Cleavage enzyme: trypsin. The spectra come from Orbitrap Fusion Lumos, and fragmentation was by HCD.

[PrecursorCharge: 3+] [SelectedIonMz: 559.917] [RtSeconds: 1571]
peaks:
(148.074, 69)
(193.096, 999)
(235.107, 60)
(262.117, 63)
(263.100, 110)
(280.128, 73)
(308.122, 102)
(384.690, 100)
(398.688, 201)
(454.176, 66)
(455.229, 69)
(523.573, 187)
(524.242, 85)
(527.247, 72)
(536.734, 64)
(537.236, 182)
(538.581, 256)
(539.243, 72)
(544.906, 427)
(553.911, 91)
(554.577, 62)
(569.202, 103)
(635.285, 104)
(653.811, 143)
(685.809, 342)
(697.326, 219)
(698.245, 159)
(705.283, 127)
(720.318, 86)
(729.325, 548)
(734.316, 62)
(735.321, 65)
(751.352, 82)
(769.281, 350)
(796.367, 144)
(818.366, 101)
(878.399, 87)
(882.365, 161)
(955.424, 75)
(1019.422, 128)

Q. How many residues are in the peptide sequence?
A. It contains 13 residues.

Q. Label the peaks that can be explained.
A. a(1) = 193.096; a(2) = 280.128; b(2) = 308.122; b(6)²⁺ = 398.688; y(3) = 454.176; b(7)²⁺ = 455.229; precursor-CH4SO³⁺ = 538.581; precursor-H2O³⁺ = 553.911; y(4) = 569.202; y(10)²⁺ = 635.285; y(11)-CH4SO²⁺ = 653.811; y(11)²⁺ = 685.809; y(12)-CH4SO²⁺ = 697.326; y(5) = 698.245; y(6)-CH4SO = 705.283; y(12)-H2O²⁺ = 720.318; y(12)²⁺ = 729.325; y(6) = 769.281; b(6) = 796.367; y(7)-CH4SO = 818.366; y(7) = 882.365; y(8)-CH4SO = 955.424; y(8) = 1019.422

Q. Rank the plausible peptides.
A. (cam)-YSTHLHLAEDC(cam)M(ox)K
ID confidence: fairly confident

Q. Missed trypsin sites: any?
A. No.

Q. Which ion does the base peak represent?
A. Peak at m/z 193.096, assigned a(1): the first residue (Y), charge 1+, minus CO.

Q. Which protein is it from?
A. Syntaxin-binding protein 1 (STXBP1, P61764), residues 344 to 356.